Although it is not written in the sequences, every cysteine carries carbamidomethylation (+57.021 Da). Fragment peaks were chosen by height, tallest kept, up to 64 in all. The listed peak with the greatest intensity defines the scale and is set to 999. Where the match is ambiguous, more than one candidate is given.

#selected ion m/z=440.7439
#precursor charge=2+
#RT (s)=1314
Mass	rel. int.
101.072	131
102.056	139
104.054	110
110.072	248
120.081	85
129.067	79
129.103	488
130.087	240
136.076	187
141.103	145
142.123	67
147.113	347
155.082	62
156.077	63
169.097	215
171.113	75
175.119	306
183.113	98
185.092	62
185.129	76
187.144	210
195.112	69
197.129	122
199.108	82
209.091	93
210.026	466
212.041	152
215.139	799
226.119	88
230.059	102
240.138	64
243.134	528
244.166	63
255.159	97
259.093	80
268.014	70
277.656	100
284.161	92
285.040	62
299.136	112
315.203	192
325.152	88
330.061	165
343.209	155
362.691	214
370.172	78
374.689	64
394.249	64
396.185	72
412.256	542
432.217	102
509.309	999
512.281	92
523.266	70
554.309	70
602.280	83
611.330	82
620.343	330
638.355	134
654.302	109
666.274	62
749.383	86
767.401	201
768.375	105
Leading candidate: IEEPPPAK
P(correct): 0.99
Close rivals: none
Modifications: none
Elemental formula: C40H65N9O13
Precursor error: +3.5 ppm
Bonds covered: 6 of 7
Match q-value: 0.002
Order not shown by the fragments: P6-A7
Marked peaks: y1 at 147.113; y3 at 315.203; y4 at 412.256; y5 at 509.309; y5²⁺ at 255.159; y6 at 638.355; y7 at 767.401; b2 at 243.134; y1-H2O at 129.103; y1-NH3 at 130.087; y4-H2O at 394.249; y6-H2O at 620.343; y7-H2O at 749.383; a2 at 215.139; PA-CO internal at 141.103; PA internal at 169.097; PP internal at 195.112; EE internal at 259.093; imm. E at 102.056

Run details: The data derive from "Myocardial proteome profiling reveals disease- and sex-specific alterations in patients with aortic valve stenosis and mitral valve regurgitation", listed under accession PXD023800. The specimen is from Homo sapiens. Conditions of this sample: run type: pooled QC; method: Q Exactive HF-X, label-free data-dependent acquisition, unfractionated. Enzymatic digestion was performed using trypsin. Fragmentation by HCD.